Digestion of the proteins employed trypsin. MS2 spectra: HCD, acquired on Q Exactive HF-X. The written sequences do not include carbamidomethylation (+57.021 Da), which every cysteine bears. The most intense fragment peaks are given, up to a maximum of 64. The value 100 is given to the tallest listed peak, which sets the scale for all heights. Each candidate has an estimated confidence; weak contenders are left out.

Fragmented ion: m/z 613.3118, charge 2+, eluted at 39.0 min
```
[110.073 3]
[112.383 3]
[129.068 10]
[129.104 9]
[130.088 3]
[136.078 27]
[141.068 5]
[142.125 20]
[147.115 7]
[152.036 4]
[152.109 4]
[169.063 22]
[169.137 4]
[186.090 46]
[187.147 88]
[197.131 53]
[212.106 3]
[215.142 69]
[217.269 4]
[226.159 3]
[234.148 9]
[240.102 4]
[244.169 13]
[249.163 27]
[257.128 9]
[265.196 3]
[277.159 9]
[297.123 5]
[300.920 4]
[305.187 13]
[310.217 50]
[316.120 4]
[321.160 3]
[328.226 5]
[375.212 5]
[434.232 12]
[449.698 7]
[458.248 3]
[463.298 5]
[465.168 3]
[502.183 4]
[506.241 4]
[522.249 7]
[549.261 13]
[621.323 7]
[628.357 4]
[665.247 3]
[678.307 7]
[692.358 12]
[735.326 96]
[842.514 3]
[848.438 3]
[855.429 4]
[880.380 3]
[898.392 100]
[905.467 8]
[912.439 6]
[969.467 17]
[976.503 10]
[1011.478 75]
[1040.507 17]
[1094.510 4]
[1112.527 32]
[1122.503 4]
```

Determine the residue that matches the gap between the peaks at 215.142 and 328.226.
Difference 113.084, in line with leucine or isoleucine (L/I) (residue mass 113.084).

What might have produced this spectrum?
ITLYGEDEASK
Estimated confidence: very strong
Not ruled out: none found

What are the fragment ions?
129.104 is y1-H2O, 130.088 is y1-NH3, 136.078 is imm Y, 147.115 is y1, 187.147 is a2, 197.131 is b2-H2O, 215.142 is b2, 234.148 is y2, 249.163 is LY-CO internal, 277.159 is LY internal, 305.187 is y3, 310.217 is b3-H2O, 316.120 is DEA internal, 328.226 is b3, 434.232 is y4, 449.698 is y8++, 465.168 is YGED internal, 506.241 is y9++, 549.261 is y5, 678.307 is y6, 735.326 is y7, 880.380 is y8-H2O, 898.392 is y8, 1011.478 is y9, 1094.510 is y10-H2O, 1112.527 is y10